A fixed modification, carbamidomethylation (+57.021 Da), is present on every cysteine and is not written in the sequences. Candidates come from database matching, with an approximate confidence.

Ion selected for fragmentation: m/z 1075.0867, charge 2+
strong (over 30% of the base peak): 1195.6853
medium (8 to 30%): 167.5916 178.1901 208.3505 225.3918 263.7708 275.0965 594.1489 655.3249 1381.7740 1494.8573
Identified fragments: 1195.6853 y11, 1381.7740 y12, 1494.8573 y13, 655.3249 b6
Interpretation: LPSEDLLWPDIGVPIMVVR, 60%
Measured neutral mass: 2148.159 Da

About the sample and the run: The biological material was derived from Homo sapiens. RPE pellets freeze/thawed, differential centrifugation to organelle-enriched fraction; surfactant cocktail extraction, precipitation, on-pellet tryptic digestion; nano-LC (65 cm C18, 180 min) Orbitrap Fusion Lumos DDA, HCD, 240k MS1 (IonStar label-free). Sample conditions: material: retinal pigment epithelium, organelle-enriched fraction; clinical group: early AMD (Minnesota Grading System stage 2). Peptides were generated by digestion with trypsin. The mass spectrometer used for acquisition was Orbitrap Fusion Lumos.